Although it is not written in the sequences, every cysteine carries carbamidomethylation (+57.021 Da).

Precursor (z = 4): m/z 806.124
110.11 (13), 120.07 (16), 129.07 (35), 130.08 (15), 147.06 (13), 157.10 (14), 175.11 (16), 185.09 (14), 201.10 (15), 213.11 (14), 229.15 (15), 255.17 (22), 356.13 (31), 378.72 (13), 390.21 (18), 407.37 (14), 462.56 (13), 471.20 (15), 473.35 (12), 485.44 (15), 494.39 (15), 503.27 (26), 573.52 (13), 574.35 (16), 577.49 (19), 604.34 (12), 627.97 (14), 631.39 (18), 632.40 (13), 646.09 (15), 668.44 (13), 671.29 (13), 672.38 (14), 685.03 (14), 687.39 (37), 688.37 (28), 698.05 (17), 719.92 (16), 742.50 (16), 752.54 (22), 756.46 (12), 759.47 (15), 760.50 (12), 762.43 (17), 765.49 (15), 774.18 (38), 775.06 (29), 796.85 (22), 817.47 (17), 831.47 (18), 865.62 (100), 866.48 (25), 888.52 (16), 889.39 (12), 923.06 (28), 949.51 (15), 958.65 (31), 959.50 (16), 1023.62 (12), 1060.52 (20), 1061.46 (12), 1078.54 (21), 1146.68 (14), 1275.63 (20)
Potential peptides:
  KGSTEALSGCSVEADPEEVEEEEKQISQR - 99%
Modifications: only the fixed ones; Formula: C130H213N37O56S; Calculated mass: 3220.4678 Da; Order taken from the database: K1-A6, S8-G9, C10-S11, V12-E13, P16-E17, E18-V19, Q25-I26, S27-Q28
Peak labels:
110.11 13 ?
120.07 16 ?
129.07 35 ?
130.08 15 ?
147.06 13 ?
157.10 14 y(1)-H2O
175.11 16 y(1)
185.09 14 ?
201.10 15 ?
213.11 14 ?
229.15 15 ?
255.17 22 b(3)-H2O
356.13 31 b(4)-H2O
378.72 13 ?
390.21 18 y(3)
407.37 14 ?
462.56 13 ?
471.20 15 ?
473.35 12 ?
485.44 15 ?
494.39 15 ?
503.27 26 y(4) or b(5)
573.52 13 ?
574.35 16 b(6)
577.49 19 ?
604.34 12 ?
627.97 14 ?
631.39 18 y(5)
632.40 13 ?
646.09 15 ?
668.44 13 ?
671.29 13 ?
672.38 14 ?
685.03 14 ?
687.39 37 b(7)
688.37 28 ?
698.05 17 ?
719.92 16 ?
742.50 16 ?
752.54 22 y(12)++
756.46 12 b(8)-H2O
759.47 15 y(6)
760.50 12 ?
762.43 17 ?
765.49 15 ?
774.18 38 ?
775.06 29 ?
796.85 22 ?
817.47 17 ?
831.47 18 b(9)
865.62 100 y(14)++
866.48 25 ?
888.52 16 y(7)
889.39 12 ?
923.06 28 y(15)++
949.51 15 ?
958.65 31 y(16)++
959.50 16 ?
1023.62 12 ?
1060.52 20 b(11)-H2O
1061.46 12 ?
1078.54 21 b(11)
1146.68 14 y(9)
1275.63 20 y(10)

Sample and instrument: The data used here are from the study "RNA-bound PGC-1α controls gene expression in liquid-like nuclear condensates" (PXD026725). Source organism: Mus musculus. The study asks how the C-terminal domain of the transcriptional coactivator PGC-1α binds RNA and assembles protein complexes in muscle cells. Recombinant His-tagged PGC-1α CTD was used to pull down interacting proteins from C2C12 myotube nuclear extracts, with or without RNase treatment, against no-bait controls; TMT proteomics was also performed. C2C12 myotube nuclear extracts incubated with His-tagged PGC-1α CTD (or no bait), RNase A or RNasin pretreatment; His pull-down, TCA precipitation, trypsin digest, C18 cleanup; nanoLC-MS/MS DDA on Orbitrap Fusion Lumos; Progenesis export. Cleaved with trypsin. Fragment tolerance: 0.5 m/z.